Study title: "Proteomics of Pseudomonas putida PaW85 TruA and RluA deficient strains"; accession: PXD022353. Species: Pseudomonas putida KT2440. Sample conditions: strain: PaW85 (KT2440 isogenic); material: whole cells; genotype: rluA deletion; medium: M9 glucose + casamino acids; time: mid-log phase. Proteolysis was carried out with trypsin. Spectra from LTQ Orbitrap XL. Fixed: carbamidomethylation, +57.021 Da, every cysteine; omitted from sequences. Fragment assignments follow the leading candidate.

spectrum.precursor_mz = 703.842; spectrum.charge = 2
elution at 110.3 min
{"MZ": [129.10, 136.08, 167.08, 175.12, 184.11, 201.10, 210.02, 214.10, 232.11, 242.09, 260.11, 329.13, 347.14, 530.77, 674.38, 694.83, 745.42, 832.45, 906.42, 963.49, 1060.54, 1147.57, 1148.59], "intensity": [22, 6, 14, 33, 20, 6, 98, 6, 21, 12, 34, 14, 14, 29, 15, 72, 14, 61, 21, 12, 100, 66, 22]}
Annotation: y1+ +R (175.12), y6+ (674.38), y7+ +A (745.42), y8+ +S (832.45), y9+ +M (963.49), y10+ +P (1060.54), y10++ (530.77), y11+ +S (1147.57), b2+ +QM (260.11), b3+ +S (347.14), b2-H2O+ (242.09), b3-H2O+ (329.13), a2+ (232.11), p-H2O++ (694.83)
Proposed peptide: QMSPMSAEATVVR
Confidence in the match: very strong
Also possible: none in contention
Chemical formula: C57H99N17O20S2 | Matched intensity: 70% | Bonds covered: 7 of 12 | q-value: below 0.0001 | Precursor neutral mass: 1405.669 Da | Order not fixed by the main ion series: Q1-M2, E8-V12